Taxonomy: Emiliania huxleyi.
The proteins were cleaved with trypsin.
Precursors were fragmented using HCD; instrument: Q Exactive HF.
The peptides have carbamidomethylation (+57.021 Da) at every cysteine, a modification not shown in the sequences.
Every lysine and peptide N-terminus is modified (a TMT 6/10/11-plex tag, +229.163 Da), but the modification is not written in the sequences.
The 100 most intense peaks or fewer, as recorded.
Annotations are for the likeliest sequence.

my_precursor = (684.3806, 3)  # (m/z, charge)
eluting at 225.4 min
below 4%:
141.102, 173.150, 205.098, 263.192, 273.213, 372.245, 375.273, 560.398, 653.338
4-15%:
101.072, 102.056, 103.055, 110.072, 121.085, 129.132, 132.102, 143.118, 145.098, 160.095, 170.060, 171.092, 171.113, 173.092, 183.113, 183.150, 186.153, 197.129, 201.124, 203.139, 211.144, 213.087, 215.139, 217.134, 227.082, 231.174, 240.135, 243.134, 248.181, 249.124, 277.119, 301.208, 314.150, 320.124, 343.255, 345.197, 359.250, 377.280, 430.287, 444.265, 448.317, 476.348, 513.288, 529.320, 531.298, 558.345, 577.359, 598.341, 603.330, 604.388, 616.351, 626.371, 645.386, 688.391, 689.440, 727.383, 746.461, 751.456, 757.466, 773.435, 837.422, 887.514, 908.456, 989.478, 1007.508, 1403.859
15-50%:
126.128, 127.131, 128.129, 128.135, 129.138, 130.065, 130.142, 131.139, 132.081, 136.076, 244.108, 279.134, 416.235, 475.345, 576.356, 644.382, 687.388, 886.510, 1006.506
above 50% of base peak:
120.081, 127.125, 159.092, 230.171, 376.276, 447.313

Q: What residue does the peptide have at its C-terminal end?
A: It is lysine (K).

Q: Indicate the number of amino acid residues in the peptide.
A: Length: 15 residues.

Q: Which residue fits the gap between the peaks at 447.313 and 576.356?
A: The difference is 129.043, which corresponds to glutamate (E), residue mass 129.043.

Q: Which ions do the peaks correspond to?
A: 376.28 y1, 447.31 y2, 576.36 y3, 689.44 y4, 746.46 y5, 301.21 b1, 416.24 b2, 529.32 b3, 616.35 b4, 687.39 b5, 1006.51 b8, 359.25 y1-NH3, 430.29 y2-NH3, 558.35 y3-H2O, 598.34 b4-H2O, 273.21 a1, 143.12 internal GI-CO, 171.11 internal GI, 183.11 internal IS-H2O, 201.12 internal IS, 205.10 internal FG, 215.14 internal IE-CO, 243.13 internal IE, 244.11 internal WG, 320.12 internal FGD, 102.06 immonium E, 120.08 immonium F, 159.09 immonium W, 230.17 whole tag, 126.13 reporter ion, 127.13 reporter ion, 127.13 reporter ion, 128.13 reporter ion, 128.14 reporter ion, 129.13 reporter ion, 129.14 reporter ion, 130.14 reporter ion, 131.14 reporter ion, 121.09 immonium F iso1, 160.10 immonium W iso1, 231.17 whole tag iso1, 377.28 y1 iso1, 448.32 y2 iso1, 577.36 y3 iso1, 688.39 b5 iso1, 1007.51 b8 iso1

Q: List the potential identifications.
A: ADISAFGDIWGIEAK 0.99

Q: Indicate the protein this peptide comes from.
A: Uncharacterized protein (EMIHUDRAFT_470138, R1CA24), residues 29 to 43; the same sequence is also encoded elsewhere (other genes: 1).

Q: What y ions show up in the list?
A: y1, y2, y3, y4 and y5.